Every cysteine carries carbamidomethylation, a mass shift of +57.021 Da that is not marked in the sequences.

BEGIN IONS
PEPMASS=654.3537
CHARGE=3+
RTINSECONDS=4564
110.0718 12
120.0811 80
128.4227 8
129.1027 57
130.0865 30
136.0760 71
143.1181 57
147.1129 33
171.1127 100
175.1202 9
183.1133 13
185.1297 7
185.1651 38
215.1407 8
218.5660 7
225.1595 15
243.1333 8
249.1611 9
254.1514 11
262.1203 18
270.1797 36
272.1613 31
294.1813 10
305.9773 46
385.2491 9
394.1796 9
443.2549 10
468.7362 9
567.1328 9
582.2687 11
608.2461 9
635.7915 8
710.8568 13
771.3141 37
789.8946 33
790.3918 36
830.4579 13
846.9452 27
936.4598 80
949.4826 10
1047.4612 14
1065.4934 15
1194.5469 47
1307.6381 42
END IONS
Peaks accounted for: {"147.1129": "y1+", "294.1813": "y2+", "582.2687": "y4+", "936.4598": "y7+", "468.7362": "y7++", "1065.4934": "y8+", "1194.5469": "y9+", "1307.6381": "y10+", "710.8568": "y11++", "789.8946": "y13++", "171.1127": "b2+", "270.1797": "b3+", "129.1027": "y1-H2O+", "130.0865": "y1-NH3+", "143.1181": "a2+", "185.1297": "internal AI", "215.1407": "internal LE-CO", "243.1333": "internal LE", "254.1514": "internal ISA-H2O", "272.1613": "internal ISA", "120.0811": "immonium F", "790.3918": "y13++ 13C"}
Proposed peptide: VAVISAILEEPKECQFK [0.99]
Formula: C88H145N21O27S
Intensity explained: 65%
Bond coverage: 11 of 16
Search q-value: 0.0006
Order taken from the database: V1-A2, S5-A6, P11-E13, C14-Q15

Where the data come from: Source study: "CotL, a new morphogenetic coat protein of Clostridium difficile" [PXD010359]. Species: Clostridioides difficile 630. Sample conditions: strain: 630; material: spores; extract: total spore proteins, urea 8 M. Protein cleavage by trypsin. Fragment spectra were generated by HCD and measured on Q Exactive HF.